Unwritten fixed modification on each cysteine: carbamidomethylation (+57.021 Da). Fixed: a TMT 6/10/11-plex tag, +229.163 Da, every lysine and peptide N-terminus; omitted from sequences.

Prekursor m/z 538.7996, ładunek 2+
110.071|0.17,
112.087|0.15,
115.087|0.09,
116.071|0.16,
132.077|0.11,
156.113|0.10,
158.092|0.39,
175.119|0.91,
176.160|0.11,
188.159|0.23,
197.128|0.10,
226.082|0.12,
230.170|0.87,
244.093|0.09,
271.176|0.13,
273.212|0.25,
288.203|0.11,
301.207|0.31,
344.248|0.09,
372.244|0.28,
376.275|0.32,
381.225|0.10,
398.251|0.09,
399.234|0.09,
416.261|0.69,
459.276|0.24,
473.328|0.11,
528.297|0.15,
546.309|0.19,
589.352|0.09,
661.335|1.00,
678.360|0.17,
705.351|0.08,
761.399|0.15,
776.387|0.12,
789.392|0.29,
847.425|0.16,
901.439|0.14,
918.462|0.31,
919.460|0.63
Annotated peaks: 112.087 (imm R-NH3), 158.092 (y1-NH3), 175.119 (y1), 230.170 (intact tag), 244.093 (int DQ), 271.176 (y2-NH3), 273.212 (a1), 288.203 (y2), 301.207 (b1), 344.248 (a2), 372.244 (b2), 398.251 (y3-H2O), 399.234 (y3-NH3), 416.261 (y3), 459.276 (b3), 528.297 (b4-H2O), 546.309 (b4), 661.335 (b5), 705.351 (y6), 761.399 (a6), 776.387 (y7), 789.392 (b6)
Suggested sequence: AASSDQLR, probability 99%
Chemical formula: C41[13C]4H78N13[15N]O16; Precursor mass error: +2.0 ppm; Explained intensity: 67%; Bond coverage: 7 of 7; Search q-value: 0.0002; Protein match: Tight junction protein 2 (TJP2, Q9UDY2); Position in protein: 976-983; Organism: Homo sapiens; Stretches of unproven order: none

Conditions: The sample was taken from Homo sapiens. Sample details: strain: KKU-213; material: biliary tract cancer cells; extract: whole proteome. Protease: trypsin. What were the spectra measured on? Q Exactive.